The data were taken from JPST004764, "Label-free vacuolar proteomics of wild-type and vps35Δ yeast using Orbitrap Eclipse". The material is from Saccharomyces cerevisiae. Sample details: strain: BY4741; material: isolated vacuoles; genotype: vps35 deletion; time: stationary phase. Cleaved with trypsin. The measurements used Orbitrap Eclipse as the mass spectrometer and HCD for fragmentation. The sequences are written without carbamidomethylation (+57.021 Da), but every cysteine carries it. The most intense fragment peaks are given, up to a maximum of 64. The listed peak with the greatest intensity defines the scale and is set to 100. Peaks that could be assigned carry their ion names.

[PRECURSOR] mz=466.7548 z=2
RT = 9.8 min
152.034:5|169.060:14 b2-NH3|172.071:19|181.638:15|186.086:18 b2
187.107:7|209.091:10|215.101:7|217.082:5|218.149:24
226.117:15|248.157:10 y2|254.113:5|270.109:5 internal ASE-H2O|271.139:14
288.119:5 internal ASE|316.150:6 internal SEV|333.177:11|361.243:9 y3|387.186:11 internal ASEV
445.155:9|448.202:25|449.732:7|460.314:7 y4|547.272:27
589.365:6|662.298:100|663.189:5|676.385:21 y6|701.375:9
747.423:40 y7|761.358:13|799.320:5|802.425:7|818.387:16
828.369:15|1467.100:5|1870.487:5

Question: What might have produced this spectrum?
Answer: GQASEVITK
Certainty: confident
Other candidates: none in contention
Looks chimeric with: NGVDVDDAK (2+, m/z 466.72): b2 172.071, y2 218.149, b3 271.139, y3 333.177, y4 448.202, y5 547.272, y6 662.298, y8 818.387